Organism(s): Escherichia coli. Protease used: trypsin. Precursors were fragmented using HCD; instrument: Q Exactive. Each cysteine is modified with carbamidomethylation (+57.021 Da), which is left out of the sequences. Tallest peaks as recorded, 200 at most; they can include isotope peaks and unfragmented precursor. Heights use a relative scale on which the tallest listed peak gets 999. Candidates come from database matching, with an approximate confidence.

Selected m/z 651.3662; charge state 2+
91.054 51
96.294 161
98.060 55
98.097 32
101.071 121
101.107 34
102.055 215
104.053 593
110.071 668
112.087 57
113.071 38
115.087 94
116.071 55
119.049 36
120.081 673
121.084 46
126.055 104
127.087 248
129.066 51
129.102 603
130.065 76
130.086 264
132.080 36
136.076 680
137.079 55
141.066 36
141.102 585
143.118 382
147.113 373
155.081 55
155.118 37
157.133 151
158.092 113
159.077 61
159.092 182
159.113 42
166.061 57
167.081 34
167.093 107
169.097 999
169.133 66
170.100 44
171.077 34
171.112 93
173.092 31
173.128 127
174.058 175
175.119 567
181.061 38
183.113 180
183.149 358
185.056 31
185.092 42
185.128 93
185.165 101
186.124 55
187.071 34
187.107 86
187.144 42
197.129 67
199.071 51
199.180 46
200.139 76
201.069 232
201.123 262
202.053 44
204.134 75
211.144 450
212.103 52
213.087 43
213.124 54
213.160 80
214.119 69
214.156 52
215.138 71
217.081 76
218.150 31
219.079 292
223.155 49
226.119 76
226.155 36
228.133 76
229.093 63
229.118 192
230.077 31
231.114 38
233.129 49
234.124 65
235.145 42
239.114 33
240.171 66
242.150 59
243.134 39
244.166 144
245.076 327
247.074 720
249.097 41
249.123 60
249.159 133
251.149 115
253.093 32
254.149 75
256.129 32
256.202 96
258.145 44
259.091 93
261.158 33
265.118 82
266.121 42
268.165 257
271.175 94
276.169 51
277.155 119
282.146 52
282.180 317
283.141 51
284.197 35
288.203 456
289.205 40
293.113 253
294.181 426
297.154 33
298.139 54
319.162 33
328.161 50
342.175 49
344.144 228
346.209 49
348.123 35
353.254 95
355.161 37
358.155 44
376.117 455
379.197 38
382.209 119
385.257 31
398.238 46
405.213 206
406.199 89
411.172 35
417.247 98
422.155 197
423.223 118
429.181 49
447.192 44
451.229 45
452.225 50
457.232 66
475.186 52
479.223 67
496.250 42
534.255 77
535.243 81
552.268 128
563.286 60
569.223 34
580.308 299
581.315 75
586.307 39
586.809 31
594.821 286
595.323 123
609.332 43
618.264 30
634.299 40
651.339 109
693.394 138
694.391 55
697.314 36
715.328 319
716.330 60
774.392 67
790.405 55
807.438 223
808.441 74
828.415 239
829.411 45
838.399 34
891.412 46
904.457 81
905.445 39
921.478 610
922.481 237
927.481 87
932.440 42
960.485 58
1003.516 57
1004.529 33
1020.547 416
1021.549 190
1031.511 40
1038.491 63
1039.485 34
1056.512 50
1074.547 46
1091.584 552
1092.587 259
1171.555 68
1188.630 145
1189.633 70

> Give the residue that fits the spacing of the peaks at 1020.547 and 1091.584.
Gap of 71.037 observed, consistent with residue mass 71.037 for alanine (A).

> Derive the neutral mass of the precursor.
1300.718 Da, obtained as 2 × (m/z − 1.00728).

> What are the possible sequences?
LPAVNNIYELR, probability 0.99

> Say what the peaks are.
m/z 175.119: y(1) +R
m/z 288.203: y(2) +L
m/z 417.247: y(3) +E
m/z 580.308: y(4) +Y
m/z 693.394: y(5) +I
m/z 807.438: y(6) +N
m/z 921.478: y(7) +N
m/z 1020.547: y(8) +V
m/z 1091.584: y(9) +A
m/z 1188.630: y(10) +P
m/z 594.821: y(10)++
m/z 211.144: b(2) +LP
m/z 282.180: b(3) +A
m/z 609.332: b(6) +VNN
m/z 158.092: y(1)-NH3
m/z 271.175: y(2)-NH3
m/z 563.286: y(4)-NH3
m/z 790.405: y(6)-NH3
m/z 904.457: y(7)-NH3
m/z 1003.516: y(8)-NH3
m/z 1074.547: y(9)-NH3
m/z 586.307: y(10)-NH3++
m/z 183.149: a(2)
m/z 268.165: internal PAV
m/z 328.161: internal VNN
m/z 342.175: internal NNI
m/z 382.209: internal PAVN
m/z 406.199: internal IYE
m/z 496.250: internal PAVNN
m/z 102.055: imm. E
m/z 112.087: imm. R-NH3
m/z 136.076: imm. Y
m/z 137.079: imm. Y M+1
m/z 289.205: y(2) M+1
m/z 581.315: y(4) M+1
m/z 586.809: y(10)-NH3++ M+1
m/z 595.323: y(10)++ M+1
m/z 694.391: y(5) M+1
m/z 808.441: y(6) M+1
m/z 922.481: y(7) M+1
m/z 1021.549: y(8) M+1
m/z 1092.587: y(9) M+1
m/z 1189.633: y(10) M+1
Looks chimeric with: MDEVIYEEFK, charge 2, m/z 651.80; its peaks: y(1) 147.113, b(2) 247.074, y(2) 294.181, b(3) 376.117, y(3) 423.223, b(4) 475.186, y(4) 552.268, y(5) 715.328, y(6) 828.415, y(7) 927.481, y(9) 1171.555